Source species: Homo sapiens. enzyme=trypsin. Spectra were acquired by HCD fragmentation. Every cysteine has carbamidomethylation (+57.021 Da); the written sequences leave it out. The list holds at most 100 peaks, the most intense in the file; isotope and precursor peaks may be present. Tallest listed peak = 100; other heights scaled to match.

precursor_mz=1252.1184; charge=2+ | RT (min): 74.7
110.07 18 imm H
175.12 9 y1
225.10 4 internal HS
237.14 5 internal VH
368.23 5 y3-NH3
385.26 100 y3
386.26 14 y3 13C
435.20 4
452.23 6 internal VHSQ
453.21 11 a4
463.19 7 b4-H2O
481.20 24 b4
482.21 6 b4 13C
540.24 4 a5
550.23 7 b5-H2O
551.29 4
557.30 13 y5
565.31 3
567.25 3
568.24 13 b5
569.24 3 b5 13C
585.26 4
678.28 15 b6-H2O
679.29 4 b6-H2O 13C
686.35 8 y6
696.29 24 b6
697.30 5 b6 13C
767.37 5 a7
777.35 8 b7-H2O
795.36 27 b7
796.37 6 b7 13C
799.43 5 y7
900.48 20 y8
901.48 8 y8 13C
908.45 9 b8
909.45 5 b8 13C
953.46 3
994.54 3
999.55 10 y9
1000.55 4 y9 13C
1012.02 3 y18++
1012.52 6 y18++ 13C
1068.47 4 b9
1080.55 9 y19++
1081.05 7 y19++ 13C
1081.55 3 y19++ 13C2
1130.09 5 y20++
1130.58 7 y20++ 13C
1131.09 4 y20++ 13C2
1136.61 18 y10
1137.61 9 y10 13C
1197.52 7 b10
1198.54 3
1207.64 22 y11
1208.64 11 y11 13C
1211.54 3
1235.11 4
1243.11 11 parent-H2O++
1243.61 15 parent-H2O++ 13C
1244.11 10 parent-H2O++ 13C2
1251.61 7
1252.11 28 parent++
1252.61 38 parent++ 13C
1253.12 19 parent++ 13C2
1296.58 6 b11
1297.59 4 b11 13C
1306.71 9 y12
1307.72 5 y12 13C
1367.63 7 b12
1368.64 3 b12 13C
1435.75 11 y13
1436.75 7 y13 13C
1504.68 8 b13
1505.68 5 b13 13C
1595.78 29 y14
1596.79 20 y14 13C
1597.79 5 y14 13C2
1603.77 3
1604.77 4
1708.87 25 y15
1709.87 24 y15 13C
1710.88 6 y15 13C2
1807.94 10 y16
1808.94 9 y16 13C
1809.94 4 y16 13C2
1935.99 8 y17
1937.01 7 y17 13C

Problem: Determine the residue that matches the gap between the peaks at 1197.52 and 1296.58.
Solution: The gap comes to 99.06. The residue that fits is valine (V), residue mass 99.07.

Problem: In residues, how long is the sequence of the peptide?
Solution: 22 amino acid residues.

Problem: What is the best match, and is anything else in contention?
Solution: EDVHSQVICEVAHVTLQ(deam)GDPLR, 99%

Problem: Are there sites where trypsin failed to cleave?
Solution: No, none.